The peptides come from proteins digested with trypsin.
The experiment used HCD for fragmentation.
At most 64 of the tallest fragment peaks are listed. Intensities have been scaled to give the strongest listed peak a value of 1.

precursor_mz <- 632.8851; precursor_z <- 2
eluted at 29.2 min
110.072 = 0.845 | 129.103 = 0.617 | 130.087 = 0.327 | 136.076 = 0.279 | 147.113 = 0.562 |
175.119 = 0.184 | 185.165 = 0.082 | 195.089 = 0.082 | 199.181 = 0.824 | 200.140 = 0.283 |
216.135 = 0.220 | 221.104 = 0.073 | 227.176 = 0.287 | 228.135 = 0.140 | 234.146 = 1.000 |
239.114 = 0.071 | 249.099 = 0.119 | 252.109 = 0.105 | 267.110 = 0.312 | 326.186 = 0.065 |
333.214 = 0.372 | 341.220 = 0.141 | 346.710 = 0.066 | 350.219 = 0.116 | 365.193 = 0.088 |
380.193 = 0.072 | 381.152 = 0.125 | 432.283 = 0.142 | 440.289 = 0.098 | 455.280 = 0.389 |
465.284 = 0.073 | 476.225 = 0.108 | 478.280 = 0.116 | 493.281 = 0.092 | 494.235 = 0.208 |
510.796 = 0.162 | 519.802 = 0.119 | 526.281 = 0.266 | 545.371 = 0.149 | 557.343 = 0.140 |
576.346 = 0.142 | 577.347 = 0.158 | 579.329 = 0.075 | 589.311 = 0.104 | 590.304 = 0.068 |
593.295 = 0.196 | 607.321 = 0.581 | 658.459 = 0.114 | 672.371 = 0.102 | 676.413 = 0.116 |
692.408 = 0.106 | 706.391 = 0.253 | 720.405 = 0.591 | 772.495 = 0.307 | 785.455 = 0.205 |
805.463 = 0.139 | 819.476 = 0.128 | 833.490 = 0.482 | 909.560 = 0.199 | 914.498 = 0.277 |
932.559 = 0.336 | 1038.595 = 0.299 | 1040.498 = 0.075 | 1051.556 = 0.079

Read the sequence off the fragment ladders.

A neutral mass of 1263.756 Da follows from the precursor at m/z 632.8851 with charge 2+.

The y series is read from the C-terminus and starts from water plus a proton (19.018):
y1 147.113: +128.095 = K
y2 234.146: +87.033 = S
y3 333.214: +99.068 = V
y4 432.283: +99.069 = V
y5 545.371: +113.088 = L/I
y7 772.495: +227.124 = maybe A + R, or L/I + N, or Q + V; order not shown
y8 909.560: +137.065 = H
y9 1038.595: +129.035 = E
How far from the last y ion to MH+? 226.17 = possibly L/I + L/I

Reading from the N-terminal end, the b series starts at a proton (1.007):
b2 227.176: +226.169 = possibly L/I + L/I
b4 493.281: +266.105 = maybe E + H; order not shown
b5 607.321: +114.040 = N
b6 720.405: +113.084 = L/I
b7 833.490: +113.085 = L/I
b8 932.559: +99.069 = V
Step from the final b ion to the whole peptide (MH+ - H2O): 314.19 = maybe K + W; order not shown

These steps get as far as <gap 226.169>EHNLLVVSK, leaving the gaps open. Mass does not tell L from I, so L stands for either.

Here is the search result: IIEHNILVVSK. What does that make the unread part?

226.169: II, 226.168 by calculation
Calculated mass 1263.755 Da; observed 1263.756 Da.

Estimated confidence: 99%
Assignments:
ion	m/z
Imm-H	110.072
y1-H2O	129.103
y1-NH3	130.087
y1	147.113
a2	199.181
int. NI-CO	200.140
y2-H2O	216.135
b2	227.176
int. NI	228.135
y2	234.146
int. EH-CO	239.114
int. EH-H2O	249.099
int. HN	252.109
int. EH	267.110
y3	333.214
int. NIL	341.220
int. HNI	365.193
int. IEH	380.193
int. EHN	381.152
y4	432.283
int. NILV	440.289
y8++	455.280
a4	465.284
int. HNIL	478.280
b4	493.281
int. IEHN	494.235
y9-H2O++	510.796
y9++	519.802
y5	545.371
y10++	576.346
a5	579.329
b5-H2O	589.311
b5	607.321
a6	692.408
b6	720.405
y7	772.495
b7	833.490
y8	909.560
b8	932.559
y9	1038.595
Probable co-eluting peptide: VLHELDTLPAR (2+, m/z 632.35): y1 175.119, b3 350.219, y5 557.343, y6 672.371, y7 785.455, y8 914.498, y9 1051.556